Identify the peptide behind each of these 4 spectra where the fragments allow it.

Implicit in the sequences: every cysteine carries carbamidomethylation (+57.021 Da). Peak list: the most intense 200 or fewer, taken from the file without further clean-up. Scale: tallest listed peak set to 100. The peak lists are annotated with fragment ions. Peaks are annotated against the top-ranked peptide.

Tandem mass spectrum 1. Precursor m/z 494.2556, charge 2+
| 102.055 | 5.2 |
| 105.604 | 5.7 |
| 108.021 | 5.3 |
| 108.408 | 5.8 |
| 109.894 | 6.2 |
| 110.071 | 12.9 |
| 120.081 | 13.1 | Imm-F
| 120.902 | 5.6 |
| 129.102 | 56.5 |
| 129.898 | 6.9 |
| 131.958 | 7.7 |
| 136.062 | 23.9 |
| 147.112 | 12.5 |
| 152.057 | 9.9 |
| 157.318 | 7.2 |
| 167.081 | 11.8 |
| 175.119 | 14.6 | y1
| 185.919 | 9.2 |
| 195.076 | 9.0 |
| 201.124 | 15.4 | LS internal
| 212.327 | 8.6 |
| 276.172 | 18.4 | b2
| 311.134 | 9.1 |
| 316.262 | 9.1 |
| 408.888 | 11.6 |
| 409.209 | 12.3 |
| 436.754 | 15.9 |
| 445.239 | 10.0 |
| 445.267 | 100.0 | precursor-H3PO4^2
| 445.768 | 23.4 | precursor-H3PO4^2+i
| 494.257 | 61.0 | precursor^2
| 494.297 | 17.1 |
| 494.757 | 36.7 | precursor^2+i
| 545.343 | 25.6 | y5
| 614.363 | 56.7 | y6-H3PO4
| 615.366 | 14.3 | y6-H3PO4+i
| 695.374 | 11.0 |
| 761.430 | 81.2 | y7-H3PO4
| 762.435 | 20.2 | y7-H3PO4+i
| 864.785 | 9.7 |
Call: KFS[Phospho]GLSLR (98%)
PTMs: phosphorylation on S3; Mass error: +1.6 ppm; Order taken from the database: K1-F2, G4-L7

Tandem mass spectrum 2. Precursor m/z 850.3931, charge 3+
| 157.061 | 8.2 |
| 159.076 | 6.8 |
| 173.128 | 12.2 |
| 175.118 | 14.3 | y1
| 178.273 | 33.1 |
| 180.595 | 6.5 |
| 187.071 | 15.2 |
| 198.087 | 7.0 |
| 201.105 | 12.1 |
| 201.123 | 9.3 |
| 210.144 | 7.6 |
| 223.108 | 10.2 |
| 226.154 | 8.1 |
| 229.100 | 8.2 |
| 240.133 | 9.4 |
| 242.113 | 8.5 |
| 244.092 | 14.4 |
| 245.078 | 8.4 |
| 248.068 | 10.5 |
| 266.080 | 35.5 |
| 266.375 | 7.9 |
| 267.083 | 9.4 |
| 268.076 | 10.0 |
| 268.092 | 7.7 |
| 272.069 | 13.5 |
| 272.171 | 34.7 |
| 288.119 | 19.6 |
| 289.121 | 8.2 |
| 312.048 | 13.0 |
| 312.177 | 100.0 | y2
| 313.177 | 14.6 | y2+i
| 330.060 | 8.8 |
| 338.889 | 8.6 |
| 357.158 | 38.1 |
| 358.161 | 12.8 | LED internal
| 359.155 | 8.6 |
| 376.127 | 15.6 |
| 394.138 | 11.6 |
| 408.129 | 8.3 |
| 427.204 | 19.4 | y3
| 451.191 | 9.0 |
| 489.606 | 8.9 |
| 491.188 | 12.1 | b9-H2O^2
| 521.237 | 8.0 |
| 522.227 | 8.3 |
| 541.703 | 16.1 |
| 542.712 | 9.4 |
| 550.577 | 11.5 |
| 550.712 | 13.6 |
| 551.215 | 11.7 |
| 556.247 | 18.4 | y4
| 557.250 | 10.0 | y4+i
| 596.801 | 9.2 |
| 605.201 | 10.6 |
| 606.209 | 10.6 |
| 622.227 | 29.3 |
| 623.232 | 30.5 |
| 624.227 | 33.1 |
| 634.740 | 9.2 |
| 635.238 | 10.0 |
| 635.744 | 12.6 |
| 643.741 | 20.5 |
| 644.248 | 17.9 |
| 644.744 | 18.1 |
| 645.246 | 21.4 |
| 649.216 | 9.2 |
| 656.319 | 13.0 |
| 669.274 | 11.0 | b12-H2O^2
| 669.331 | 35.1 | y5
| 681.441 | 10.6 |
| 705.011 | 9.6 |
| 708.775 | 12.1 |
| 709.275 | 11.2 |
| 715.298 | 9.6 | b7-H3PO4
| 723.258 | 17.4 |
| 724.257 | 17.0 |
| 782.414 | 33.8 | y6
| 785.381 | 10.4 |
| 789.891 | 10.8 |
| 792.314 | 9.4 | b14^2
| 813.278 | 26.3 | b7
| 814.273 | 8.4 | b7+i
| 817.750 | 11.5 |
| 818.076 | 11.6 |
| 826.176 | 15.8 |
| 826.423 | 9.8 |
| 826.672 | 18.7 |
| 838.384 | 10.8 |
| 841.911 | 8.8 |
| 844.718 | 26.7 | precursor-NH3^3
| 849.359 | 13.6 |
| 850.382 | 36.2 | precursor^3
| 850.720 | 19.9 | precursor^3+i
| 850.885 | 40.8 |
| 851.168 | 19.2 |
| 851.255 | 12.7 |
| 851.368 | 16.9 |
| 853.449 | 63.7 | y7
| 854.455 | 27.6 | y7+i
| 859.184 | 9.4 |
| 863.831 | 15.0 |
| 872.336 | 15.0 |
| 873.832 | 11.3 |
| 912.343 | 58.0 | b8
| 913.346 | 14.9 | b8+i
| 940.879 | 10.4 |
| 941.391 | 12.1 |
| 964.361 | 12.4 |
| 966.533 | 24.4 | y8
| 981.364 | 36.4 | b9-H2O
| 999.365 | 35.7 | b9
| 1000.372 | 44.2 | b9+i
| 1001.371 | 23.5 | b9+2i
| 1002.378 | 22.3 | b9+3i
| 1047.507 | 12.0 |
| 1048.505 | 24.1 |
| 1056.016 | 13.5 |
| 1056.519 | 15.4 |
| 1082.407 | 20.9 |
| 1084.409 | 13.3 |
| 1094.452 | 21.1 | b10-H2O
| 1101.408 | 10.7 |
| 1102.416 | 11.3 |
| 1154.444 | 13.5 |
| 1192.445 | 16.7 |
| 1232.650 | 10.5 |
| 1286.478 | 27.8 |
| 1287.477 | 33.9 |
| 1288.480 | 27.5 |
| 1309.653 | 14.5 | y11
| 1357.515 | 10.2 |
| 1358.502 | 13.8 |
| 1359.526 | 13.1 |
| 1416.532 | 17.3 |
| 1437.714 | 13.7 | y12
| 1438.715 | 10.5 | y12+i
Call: SRS[Phospho]TDDAVSLQDNNLALLEDHR (45%); S[Phospho]RSTDDAVSLQDNNLALLEDHR (30%); SRST[Phospho]DDAVSLQDNNLALLEDHR (25%)
The doubt is over which residue is modified.

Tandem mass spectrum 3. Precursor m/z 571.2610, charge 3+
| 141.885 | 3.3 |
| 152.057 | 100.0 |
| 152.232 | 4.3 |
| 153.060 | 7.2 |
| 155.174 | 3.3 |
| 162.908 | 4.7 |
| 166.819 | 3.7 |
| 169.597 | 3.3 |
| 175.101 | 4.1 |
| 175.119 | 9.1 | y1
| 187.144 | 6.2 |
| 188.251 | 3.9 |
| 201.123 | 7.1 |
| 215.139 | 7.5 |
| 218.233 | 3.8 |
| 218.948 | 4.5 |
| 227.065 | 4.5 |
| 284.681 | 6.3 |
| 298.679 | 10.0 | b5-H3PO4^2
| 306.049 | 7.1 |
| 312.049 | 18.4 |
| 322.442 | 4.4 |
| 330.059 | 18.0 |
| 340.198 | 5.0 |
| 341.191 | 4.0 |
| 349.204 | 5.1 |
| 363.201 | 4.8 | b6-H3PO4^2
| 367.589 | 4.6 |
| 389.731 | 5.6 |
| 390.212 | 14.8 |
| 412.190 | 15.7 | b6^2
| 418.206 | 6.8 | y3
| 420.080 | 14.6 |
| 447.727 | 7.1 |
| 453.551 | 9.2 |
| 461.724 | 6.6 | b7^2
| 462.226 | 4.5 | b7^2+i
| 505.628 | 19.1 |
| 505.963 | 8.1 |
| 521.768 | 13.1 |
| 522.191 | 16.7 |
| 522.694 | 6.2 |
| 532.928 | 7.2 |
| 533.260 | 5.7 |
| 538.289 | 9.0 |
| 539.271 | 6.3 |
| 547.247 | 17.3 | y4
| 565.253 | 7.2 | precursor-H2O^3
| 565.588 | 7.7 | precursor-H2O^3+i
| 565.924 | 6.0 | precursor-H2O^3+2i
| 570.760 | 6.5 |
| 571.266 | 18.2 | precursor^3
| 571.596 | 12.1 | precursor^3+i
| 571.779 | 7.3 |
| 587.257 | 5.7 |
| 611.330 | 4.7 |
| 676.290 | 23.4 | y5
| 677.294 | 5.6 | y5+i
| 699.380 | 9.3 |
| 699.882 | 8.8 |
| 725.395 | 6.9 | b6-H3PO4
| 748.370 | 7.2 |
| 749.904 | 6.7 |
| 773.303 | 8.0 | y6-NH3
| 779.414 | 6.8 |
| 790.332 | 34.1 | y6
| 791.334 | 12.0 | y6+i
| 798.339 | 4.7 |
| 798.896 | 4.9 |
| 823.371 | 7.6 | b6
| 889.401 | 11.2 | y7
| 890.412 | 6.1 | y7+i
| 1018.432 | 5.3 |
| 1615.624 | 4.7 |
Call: [Acetyl]-S[Phospho]KRSIEVNEEQDR (70%); [Acetyl]-SKRS[Phospho]IEVNEEQDR (30%)
The doubt is over which residue is modified.

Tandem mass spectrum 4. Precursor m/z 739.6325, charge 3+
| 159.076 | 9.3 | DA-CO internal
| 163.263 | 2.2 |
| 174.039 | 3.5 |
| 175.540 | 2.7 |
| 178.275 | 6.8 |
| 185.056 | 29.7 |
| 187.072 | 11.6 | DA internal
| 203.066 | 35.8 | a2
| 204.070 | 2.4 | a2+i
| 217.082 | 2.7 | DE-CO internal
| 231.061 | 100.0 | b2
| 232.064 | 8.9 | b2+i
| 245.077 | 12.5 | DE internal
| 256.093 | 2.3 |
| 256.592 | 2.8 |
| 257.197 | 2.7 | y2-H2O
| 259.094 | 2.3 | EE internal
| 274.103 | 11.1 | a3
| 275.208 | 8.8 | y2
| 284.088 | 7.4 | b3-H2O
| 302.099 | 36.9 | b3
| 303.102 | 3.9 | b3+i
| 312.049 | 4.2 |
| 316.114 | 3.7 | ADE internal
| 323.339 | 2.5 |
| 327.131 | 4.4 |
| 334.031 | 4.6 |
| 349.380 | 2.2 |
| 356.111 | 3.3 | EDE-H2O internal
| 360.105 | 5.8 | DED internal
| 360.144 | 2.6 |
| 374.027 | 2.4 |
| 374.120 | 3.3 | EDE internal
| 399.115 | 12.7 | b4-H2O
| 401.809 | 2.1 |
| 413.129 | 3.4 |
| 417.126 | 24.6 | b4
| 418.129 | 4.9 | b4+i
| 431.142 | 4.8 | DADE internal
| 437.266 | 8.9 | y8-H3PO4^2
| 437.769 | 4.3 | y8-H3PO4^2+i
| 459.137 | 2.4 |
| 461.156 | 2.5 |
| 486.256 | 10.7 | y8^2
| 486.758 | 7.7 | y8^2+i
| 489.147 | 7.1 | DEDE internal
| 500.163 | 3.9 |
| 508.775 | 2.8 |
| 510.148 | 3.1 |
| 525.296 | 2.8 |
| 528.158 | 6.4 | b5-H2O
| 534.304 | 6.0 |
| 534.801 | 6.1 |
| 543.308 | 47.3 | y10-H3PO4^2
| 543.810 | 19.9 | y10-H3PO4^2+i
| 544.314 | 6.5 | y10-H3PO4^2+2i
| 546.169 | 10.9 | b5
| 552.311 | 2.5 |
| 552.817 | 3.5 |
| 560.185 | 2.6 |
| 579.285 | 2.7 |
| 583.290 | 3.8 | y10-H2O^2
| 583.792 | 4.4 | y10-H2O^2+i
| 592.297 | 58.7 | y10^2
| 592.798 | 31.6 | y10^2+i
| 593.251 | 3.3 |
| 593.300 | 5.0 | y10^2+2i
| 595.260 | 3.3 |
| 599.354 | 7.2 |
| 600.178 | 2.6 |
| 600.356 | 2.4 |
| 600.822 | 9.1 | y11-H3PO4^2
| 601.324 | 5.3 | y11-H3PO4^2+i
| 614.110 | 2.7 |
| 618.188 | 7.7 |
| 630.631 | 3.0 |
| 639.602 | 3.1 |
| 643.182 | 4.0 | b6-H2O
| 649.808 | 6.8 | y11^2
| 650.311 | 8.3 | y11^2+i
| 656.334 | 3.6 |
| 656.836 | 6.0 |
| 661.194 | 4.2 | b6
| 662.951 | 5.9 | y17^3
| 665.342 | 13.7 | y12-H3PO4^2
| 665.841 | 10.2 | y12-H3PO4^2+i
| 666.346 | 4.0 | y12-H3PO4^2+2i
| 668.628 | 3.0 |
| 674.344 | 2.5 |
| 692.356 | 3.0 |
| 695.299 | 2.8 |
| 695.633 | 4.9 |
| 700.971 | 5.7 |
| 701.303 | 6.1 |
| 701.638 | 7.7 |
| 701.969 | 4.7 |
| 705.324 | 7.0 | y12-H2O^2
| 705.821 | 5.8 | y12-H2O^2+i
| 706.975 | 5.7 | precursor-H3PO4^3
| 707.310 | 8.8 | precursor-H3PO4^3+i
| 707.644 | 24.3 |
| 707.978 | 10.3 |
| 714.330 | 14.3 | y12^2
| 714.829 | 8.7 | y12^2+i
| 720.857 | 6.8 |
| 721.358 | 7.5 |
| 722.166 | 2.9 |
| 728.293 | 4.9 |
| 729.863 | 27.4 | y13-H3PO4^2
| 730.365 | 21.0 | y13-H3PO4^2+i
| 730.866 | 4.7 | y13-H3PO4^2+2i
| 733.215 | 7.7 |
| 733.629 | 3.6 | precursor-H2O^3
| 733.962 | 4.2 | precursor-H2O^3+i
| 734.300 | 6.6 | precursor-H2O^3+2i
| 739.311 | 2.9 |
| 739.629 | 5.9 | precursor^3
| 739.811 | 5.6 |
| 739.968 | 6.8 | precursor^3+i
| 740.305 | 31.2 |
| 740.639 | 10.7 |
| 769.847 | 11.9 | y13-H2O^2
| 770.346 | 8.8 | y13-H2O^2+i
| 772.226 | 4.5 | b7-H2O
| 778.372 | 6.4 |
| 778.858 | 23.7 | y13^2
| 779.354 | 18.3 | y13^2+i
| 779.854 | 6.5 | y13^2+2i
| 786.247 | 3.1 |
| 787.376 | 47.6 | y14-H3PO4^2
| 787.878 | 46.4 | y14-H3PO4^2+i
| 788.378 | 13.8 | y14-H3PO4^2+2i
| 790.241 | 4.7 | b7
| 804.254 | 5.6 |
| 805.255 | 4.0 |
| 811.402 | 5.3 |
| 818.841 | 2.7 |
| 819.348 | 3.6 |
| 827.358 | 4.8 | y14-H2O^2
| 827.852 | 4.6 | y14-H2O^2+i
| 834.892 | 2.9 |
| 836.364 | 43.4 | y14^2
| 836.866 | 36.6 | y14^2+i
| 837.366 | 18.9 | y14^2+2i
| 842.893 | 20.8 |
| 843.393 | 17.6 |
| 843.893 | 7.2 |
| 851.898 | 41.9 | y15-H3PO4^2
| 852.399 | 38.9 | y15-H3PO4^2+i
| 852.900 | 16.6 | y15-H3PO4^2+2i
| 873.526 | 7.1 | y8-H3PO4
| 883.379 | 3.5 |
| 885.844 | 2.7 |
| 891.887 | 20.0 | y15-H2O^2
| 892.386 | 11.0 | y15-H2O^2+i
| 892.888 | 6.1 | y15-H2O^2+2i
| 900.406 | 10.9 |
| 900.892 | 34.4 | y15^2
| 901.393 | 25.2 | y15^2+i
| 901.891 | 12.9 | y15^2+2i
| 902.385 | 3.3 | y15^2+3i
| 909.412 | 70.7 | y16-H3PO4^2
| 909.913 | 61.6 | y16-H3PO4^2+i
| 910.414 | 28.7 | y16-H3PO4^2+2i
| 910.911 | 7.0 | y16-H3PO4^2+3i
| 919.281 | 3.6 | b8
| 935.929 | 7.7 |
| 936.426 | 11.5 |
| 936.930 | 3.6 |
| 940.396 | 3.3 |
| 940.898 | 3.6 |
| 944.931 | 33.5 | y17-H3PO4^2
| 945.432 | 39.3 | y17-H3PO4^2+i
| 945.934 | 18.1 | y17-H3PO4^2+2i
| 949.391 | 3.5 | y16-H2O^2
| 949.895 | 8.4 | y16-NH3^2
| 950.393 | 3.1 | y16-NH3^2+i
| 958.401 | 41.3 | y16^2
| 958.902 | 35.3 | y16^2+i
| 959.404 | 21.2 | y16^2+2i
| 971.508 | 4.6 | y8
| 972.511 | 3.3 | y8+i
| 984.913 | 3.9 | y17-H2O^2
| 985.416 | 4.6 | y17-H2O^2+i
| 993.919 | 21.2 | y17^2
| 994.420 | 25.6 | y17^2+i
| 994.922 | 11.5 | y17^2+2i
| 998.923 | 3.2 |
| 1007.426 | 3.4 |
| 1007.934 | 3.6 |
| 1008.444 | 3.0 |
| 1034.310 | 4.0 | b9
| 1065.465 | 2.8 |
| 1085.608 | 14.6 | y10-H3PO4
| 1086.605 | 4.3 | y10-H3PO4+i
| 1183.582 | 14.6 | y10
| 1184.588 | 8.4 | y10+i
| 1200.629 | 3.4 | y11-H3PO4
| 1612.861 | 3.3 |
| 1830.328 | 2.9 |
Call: DDADEDEEDPDT[Phospho]RSSGKKK (50%); DDADEDEEDPDTRSS[Phospho]GKKK (25%); DDADEDEEDPDTRS[Phospho]SGKKK (20%)
The doubt is over which residue is modified.

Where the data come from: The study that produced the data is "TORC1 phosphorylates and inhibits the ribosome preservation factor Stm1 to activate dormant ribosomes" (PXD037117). The study covers Saccharomyces cerevisiae and Homo sapiens. MS/MS acquired on Orbitrap Fusion Lumos.